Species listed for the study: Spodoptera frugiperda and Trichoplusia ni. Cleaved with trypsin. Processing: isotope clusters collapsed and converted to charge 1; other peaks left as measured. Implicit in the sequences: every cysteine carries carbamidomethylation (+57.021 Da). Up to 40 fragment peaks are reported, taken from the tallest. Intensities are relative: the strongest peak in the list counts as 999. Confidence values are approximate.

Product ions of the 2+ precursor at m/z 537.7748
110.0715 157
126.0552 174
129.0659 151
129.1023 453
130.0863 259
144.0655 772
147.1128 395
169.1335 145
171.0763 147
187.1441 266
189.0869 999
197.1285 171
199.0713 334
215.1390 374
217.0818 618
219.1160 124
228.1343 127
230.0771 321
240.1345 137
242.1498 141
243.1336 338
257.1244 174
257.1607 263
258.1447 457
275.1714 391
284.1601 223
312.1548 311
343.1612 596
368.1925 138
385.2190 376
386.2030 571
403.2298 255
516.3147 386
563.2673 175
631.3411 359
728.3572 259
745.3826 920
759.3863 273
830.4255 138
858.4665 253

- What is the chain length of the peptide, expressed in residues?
  It has 9 residues.

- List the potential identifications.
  {"DTINDIQQK": "99%"}

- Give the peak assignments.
  129.10 y1-H2O
130.09 y1-NH3
147.11 y1
187.14 int(TI-CO)
189.09 a2
197.13 int(TI-H2O)
199.07 b2-H2O
215.14 int(TI)
217.08 b2
228.13 int(IN)
230.08 int(ND)
242.15 int(IQ)
257.12 int(QQ)
257.16 y2-H2O
258.14 y2-NH3
275.17 y2
312.15 b3-H2O
343.16 int(IND)
385.22 y3-H2O
386.20 y3-NH3
403.23 y3
516.31 y4
631.34 y5
728.36 y6-NH3
745.38 y6
858.47 y7

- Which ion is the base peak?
  Ion a2 is the peak at m/z 189.0869: the first 2 residues (DT), charge 1+, minus CO.

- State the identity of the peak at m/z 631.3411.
  The m/z 631.3411 peak is y5, meaning the last 5 residues (DIQQK), charge 1+.